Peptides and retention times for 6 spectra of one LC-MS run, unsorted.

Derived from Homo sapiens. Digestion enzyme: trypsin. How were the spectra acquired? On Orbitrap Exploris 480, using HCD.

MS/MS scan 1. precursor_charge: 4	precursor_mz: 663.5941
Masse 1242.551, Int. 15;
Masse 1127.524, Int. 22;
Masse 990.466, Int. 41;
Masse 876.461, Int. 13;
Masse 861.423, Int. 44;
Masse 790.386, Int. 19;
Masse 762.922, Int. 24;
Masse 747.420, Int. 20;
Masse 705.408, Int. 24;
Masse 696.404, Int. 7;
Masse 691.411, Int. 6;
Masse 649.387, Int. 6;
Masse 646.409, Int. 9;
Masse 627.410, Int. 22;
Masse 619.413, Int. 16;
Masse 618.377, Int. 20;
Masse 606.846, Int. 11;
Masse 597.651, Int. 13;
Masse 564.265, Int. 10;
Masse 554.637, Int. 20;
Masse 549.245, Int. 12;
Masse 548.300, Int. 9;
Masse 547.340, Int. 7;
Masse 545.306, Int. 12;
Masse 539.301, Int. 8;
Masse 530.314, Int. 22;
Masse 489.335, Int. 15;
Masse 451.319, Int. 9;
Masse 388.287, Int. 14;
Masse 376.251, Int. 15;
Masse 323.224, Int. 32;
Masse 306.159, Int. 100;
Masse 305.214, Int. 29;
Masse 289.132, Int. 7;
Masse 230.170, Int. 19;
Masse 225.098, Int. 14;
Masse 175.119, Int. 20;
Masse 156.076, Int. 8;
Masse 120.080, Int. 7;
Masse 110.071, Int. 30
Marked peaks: imm(H) 110.071 | y1 175.119 | y2-NH3 289.132 | tag ion 305.214 | y2 306.159 | b1 376.251 | b2 489.335 | y4 549.245 | b9^3+ 554.637 | y9^2+ 564.265 | b10^3+ 597.651 | b3 618.377 | int. TK(+304.21)N(+0.98) 649.387 | b7-H2O^2+ 696.404 | b7^2+ 705.408 | b4 747.420 | b8^2+ 762.922 | y6 790.386 | y7 861.423 | b5 876.461 | y8 990.466 | y9 1127.524 | y10 1242.551
Leading candidate: (+304.21)-ALEEETK(+304.21)N(+0.98)HEAQIQDMR
Reliability: 99%
RT (min): 51.7

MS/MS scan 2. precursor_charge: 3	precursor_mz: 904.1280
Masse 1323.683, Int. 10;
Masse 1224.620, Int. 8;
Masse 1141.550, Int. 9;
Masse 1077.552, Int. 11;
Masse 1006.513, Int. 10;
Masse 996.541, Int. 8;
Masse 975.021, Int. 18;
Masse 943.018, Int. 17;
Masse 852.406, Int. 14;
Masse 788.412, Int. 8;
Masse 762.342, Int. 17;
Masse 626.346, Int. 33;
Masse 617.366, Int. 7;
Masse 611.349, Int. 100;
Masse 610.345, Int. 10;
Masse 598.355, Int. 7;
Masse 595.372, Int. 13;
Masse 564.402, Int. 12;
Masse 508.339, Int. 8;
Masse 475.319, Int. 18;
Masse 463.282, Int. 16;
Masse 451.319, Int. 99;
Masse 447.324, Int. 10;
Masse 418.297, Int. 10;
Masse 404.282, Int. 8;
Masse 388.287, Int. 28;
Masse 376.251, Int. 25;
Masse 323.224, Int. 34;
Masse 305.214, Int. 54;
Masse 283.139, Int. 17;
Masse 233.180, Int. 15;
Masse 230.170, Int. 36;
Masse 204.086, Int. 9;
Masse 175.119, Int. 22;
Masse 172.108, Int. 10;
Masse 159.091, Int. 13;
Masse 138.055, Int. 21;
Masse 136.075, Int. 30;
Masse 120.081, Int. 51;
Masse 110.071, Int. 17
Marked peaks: imm(F) 120.081 | tag ion 305.214 | b1 376.251 | a2 447.324 | y1 451.319 | b2 475.319 | y2 611.349 | y3 762.342 | b5-CH4SO 788.412 | b5 852.406 | b12^2+ 975.021 | b7-CH4SO 1006.513 | b8-CH4SO 1077.552 | b8 1141.550 | b9-CH4SO 1224.620 | y5 1323.683
Leading candidate: (+304.21)-AVM(+15.99)DDFAAFVEK(+304.21)C(+47.98)C(+57.02)K(+304.21)
Reliability: 90%
RT (min): 92.4

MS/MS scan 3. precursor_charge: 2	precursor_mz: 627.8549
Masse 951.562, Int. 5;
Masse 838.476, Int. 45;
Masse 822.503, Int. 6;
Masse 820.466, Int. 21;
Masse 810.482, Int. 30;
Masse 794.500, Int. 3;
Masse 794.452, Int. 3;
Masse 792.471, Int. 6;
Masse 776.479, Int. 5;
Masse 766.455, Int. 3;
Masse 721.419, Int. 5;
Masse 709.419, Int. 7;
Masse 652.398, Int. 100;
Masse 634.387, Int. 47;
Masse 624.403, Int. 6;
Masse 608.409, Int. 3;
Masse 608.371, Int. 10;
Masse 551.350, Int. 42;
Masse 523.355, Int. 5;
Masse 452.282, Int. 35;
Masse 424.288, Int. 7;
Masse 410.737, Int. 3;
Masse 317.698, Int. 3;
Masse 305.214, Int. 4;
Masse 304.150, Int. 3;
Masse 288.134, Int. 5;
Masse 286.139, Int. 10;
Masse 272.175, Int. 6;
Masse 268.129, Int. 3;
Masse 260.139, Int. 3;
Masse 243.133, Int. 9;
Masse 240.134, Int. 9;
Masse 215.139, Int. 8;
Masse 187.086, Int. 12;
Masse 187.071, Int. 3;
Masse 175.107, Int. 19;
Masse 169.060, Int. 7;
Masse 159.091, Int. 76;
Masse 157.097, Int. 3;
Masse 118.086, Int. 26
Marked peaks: y1 118.086 | y2-H2O 157.097 | imm(W) 159.091 | int. EG-H2O 169.060 | y2 175.107 | int. EG 187.071 | int. IE-CO 215.139 | int. IE 243.133 | int. TW-CO 260.139 | y3-H2O 286.139 | int. TW 288.134 | y3 304.150 | tag ion 305.214 | a1 424.288 | b1 452.282 | a2 523.355 | b2 551.350 | a3 624.403 | b3-H2O 634.387 | b3 652.398 | a4 810.482 | b4-H2O 820.466 | b4 838.476 | b5 951.562
Leading candidate: (+304.21)-FVTWIEGV
Reliability: 99%
RT (min): 106.1

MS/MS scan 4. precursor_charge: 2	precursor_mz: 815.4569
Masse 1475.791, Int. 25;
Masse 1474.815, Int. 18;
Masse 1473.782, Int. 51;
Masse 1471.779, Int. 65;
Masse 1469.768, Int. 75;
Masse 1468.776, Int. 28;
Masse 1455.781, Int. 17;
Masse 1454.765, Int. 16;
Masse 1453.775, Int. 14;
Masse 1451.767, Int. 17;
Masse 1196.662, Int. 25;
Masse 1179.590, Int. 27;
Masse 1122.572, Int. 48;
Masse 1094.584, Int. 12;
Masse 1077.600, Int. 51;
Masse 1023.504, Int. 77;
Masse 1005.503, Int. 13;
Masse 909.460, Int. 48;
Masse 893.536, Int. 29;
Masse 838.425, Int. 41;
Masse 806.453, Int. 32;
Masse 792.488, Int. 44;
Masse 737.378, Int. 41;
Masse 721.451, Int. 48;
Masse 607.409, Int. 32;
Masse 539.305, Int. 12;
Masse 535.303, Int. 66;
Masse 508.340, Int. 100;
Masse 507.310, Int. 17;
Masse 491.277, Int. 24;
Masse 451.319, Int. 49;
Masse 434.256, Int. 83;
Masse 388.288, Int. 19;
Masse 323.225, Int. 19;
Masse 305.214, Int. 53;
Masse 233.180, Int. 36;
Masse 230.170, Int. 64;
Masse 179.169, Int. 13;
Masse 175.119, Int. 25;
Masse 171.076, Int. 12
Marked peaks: tag ion 305.214 | b1 434.256 | y1 451.319 | a2 507.310 | y2 508.340 | b2 535.303 | y7-H2O^2+ 539.305 | y3 607.409 | y4 721.451 | b3 737.378 | y5 792.488 | prec-H2O^2+ 806.453 | b4 838.425 | y6 893.536 | b5 909.460 | b6-H2O 1005.503 | b6 1023.504 | y7-H2O 1077.600 | a7 1094.584 | b7 1122.572 | b8 1179.590 | y8 1196.662
Leading candidate: (+304.21)-ETW(+15.99)TANVGK(+304.21)
Reliability: 90%
RT (min): 57.1

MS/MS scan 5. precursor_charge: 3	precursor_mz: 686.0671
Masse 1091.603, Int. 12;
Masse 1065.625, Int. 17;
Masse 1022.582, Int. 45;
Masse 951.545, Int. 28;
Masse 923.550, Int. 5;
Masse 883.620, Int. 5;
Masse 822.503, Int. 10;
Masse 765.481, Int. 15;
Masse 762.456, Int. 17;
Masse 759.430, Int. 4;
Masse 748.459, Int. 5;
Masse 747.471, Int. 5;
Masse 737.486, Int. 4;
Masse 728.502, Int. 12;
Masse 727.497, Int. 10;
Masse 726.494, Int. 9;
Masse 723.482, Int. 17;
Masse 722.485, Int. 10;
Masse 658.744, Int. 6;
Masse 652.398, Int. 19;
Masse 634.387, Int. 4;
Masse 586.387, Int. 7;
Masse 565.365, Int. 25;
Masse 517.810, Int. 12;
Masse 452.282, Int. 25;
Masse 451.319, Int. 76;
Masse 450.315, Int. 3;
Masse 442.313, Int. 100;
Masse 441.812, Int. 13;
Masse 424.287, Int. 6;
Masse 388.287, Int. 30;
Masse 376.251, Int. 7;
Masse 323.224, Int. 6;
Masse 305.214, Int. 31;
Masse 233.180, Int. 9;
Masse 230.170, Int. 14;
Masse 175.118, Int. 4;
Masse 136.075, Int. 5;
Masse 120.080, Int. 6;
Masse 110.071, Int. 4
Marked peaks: imm(F) 120.080 | tag ion 305.214 | a1 424.287 | y2^2+ 442.313 | y1 451.319 | b1 452.282 | y3^2+ 517.810 | b2 565.365 | b3-H2O 634.387 | b3 652.398 | a4 737.486 | b4-H2O 747.471 | b4 765.481 | b5 822.503 | y2 883.620 | a6 923.550 | b6 951.545 | b7 1022.582
Leading candidate: (+304.21)-FISLGEAC(+47.98)K(+304.21)K(+304.21)
Reliability: 90%
RT (min): 85.2

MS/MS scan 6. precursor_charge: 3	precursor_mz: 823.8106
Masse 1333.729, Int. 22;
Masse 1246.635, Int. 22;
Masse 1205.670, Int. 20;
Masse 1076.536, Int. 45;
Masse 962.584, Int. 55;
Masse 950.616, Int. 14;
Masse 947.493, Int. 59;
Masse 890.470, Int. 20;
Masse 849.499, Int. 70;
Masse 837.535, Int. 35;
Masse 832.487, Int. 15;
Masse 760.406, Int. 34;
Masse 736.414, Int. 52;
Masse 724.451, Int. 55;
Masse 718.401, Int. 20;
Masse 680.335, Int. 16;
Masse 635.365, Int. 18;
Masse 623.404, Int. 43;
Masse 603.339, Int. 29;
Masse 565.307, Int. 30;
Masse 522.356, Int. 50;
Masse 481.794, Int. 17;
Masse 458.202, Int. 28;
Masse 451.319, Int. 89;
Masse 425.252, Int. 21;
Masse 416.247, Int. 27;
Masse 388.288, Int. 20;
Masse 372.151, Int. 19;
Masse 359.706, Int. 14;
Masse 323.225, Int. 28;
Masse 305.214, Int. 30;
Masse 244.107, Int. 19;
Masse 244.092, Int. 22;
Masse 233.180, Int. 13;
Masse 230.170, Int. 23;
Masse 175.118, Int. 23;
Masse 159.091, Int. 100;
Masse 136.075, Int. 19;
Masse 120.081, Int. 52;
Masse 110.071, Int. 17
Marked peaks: imm(W) 159.091 | int. NE 244.092 | tag ion 305.214 | int. NEQ 372.151 | y1 451.319 | y2 522.356 | y3 623.404 | b4 635.365 | b5-H2O 718.401 | y4 724.451 | b5 736.414 | y5 837.535 | b6 849.499 | y6 950.616 | b7 962.584 | b9 1205.670 | b10 1333.729
Leading candidate: (+304.21)-TTGATLINEQWLLTTAK(+304.21)
Reliability: 99%
RT (min): 99.6